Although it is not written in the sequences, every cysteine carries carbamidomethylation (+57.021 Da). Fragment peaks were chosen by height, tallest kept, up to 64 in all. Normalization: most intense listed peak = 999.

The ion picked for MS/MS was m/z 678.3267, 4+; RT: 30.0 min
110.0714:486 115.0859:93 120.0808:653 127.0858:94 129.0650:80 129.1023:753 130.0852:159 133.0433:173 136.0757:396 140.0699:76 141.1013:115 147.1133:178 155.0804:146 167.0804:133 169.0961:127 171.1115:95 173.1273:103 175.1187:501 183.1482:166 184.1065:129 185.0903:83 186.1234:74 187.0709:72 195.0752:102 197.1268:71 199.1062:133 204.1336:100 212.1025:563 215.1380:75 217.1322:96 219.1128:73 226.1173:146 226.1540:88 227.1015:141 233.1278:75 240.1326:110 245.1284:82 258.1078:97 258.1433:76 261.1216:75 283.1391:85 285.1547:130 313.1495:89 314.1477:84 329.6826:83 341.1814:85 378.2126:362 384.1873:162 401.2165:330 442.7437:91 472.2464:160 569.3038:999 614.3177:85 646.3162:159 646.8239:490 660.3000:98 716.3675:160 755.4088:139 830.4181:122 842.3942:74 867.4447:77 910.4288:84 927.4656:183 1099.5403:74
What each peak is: 175.1187 [y1], 401.2165 [y3], 472.2464 [y4], 569.3038 [y5], 285.1547 [y5²⁺], 716.3675 [y6], 830.4181 [y7], 927.4656 [y8], 212.1025 [b2], 384.1873 [y3-NH3], 195.0752 [b2-NH3], 184.1065 [a2], 141.1013 [PA-CO internal], 167.0804 [PS-H2O internal], 169.0961 [PA internal], 171.1115 [TP-CO internal], 185.0903 [PS internal], 199.1062 [TP internal], 217.1322 [FP-CO internal], 227.1015 [PE internal], 233.1278 [YP-CO internal], 240.1326 [EK-H2O internal], 245.1284 [FP internal], 258.1433 [EK internal], 261.1216 [YP internal], 283.1391 [PNA internal], 313.1495 [TPN internal], 110.0714 [immonium H], 120.0808 [immonium F], 136.0757 [immonium Y]
Peptide call: NPSEEKLHYPNASSQTPNFPAPER
Posterior probability: 0.90
PTMs: none | Molecular formula: C118H176N34O40 | Monoisotopic mass: 2709.2783 Da | Precursor mass error: -0.2 ppm | Backbone bonds with an ion: 8 of 23 | Neutral mass: 2709.278 Da | Order taken from the database: N1-P2, S3-T16, P22-E23

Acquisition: The spectra were recorded with HCD fragmentation. Source: synthetic peptides.